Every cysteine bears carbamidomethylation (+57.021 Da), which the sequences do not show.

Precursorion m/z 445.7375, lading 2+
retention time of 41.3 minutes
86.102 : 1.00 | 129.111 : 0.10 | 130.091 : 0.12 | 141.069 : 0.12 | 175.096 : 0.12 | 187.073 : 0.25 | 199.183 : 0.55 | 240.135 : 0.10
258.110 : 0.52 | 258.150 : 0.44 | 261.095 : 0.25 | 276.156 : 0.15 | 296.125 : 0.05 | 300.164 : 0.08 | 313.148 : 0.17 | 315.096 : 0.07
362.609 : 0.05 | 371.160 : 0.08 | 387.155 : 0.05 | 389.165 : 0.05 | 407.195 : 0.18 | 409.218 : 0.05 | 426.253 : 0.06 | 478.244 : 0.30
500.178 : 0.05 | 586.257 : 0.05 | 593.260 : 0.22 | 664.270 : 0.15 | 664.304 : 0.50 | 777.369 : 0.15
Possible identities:
* LIADAMEK, high, 99%
PTMs: none
Formula: C38H67N9O13S
Monoisotopic mass: 889.4579 Da
Error: +2.9 ppm
Bonds covered: 3 of 7
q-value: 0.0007
Protein's organism: Helicobacter pylori
Precursor neutral mass: 889.460 Da
Stretches of unproven order: L1-A3, D4-A5, E7-K8
Peak assignments: 199.183 [a2], 258.110 [internal-ADA], 276.156 [y2], 407.195 [y3], 593.260 [y5]

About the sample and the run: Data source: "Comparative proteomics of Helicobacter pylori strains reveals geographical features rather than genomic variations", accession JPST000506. The sample: organism: Helicobacter pylori. Digestion protease: trypsin.